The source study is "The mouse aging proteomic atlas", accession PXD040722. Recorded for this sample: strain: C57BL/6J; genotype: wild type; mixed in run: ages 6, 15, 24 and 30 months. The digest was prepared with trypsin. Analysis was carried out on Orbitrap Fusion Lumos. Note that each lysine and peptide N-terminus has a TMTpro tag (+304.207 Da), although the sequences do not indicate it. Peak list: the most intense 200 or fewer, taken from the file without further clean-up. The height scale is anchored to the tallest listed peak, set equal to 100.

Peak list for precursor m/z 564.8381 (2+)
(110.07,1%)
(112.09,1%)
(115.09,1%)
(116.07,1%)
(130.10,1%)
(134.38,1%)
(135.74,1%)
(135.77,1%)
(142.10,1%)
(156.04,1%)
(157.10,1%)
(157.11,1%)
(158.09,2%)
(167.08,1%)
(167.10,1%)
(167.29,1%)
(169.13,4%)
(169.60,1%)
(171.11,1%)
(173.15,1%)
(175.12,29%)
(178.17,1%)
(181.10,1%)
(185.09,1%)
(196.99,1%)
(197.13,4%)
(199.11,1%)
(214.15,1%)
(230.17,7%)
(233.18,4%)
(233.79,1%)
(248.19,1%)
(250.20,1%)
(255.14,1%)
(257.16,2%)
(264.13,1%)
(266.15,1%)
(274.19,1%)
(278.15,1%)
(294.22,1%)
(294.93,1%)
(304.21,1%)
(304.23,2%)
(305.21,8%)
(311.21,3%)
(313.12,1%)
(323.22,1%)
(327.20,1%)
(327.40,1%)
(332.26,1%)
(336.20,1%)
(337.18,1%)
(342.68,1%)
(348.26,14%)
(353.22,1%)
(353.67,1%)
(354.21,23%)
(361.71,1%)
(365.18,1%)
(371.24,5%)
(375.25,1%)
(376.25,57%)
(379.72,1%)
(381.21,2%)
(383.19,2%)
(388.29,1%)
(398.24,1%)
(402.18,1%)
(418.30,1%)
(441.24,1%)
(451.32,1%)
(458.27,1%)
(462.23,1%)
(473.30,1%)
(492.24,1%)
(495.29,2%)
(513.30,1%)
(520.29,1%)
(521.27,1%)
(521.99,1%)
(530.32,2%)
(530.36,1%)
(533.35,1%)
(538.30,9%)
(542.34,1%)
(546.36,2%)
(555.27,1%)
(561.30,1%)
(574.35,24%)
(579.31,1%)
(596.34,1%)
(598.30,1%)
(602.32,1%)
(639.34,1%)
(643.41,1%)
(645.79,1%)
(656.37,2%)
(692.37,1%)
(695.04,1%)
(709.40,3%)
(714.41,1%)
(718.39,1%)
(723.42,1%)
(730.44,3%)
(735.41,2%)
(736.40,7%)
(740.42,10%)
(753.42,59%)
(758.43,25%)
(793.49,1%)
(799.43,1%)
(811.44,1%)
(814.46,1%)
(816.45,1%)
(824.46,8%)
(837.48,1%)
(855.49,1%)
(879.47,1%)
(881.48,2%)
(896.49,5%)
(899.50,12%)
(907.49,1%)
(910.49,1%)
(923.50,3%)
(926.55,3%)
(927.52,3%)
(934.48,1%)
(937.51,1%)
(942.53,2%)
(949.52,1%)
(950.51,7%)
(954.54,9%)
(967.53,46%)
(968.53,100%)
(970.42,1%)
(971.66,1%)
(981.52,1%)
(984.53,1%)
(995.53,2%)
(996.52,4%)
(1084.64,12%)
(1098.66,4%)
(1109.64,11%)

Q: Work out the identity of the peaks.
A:
112.09  R-NH3 immonium
157.10  internal PS-CO
157.11  y(1)-H2O
158.09  y(1)-NH3
167.08  internal PS-H2O
169.13  internal PV-CO
171.11  internal PT-CO
175.12  y(1)
181.10  internal PT-H2O
185.09  internal PS
197.13  internal PV
199.11  internal PT
257.16  y(2)-NH3
274.19  y(2)
305.21  cleaved tag
348.26  a(1)
354.21  y(3)-NH3
371.24  y(3)
376.25  b(1)
381.21  internal PSPV
383.19  internal PTPS
441.24  y(4)-NH3
458.27  y(4)
473.30  b(2)
538.30  y(5)-NH3
546.36  a(3)
574.35  b(3)
579.31  internal PTPSPV
639.34  y(6)-NH3
656.37  y(6)
730.44  a(5)
735.41  y(7)-H2O
736.40  y(7)-NH3
740.42  b(5)-H2O
753.42  y(7)
758.43  b(5)
837.48  b(6)-H2O
855.49  b(6)

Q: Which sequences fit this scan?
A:
  APTPSPVR, 0.99

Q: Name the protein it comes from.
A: Titin (Ttn, A2ASS6), residues 297 to 304.

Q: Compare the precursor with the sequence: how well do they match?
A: The expected m/z is 564.8385, making the error -0.6 ppm.

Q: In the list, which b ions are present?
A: b1, b2, b3, b5 and b6.

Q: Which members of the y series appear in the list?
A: y1, y2, y3, y4, y6 and y7.